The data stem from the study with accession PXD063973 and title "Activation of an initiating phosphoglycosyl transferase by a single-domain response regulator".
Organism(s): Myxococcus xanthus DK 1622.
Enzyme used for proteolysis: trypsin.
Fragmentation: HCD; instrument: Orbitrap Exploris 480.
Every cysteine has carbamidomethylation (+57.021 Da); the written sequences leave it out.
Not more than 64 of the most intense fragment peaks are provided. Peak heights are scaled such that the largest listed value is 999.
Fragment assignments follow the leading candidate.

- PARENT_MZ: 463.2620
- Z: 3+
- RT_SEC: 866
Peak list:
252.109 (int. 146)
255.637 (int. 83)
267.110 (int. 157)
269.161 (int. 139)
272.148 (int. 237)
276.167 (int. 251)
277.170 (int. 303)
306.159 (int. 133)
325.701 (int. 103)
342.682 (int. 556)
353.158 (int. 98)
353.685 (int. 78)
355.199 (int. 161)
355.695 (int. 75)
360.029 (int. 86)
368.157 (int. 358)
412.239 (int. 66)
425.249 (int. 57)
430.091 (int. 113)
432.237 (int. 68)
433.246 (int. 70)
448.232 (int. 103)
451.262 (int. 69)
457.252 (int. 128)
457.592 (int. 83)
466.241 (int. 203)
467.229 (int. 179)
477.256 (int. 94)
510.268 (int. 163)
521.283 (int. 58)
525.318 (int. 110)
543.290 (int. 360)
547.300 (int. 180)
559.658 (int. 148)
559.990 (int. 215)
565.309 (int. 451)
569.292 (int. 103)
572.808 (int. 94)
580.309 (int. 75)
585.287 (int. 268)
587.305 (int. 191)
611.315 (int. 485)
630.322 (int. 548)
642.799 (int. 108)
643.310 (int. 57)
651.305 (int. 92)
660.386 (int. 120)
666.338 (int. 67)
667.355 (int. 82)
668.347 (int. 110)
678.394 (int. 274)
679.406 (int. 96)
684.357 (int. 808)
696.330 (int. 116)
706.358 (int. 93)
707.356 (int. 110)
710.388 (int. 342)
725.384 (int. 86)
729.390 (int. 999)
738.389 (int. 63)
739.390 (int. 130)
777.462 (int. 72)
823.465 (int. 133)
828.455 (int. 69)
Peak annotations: y4 (510.268); y4++ (255.637); y5 (611.315); y5++ (306.159); y6 (710.388); y6++ (355.695); y7 (823.465); y7++ (412.239); y11+++ (425.249); b3 (252.109); b4 (353.158); b5 (466.241); b6 (565.309); b7 (678.394); b8 (777.462); b11++ (572.808); y3-H2O (355.199); b5-H2O (448.232); b6-H2O (547.300); b7-H2O (660.386); THE internal (368.157); VTHE internal (467.229)
Best match: GGHTLVLVTHEPK
Reliability: 0.99
Formula: C62H102N18O18
Calculated mass: 1386.7619 Da
Mass error: +1.6 ppm
Bond coverage: 9 of 12
Precursor neutral mass: 1386.764 Da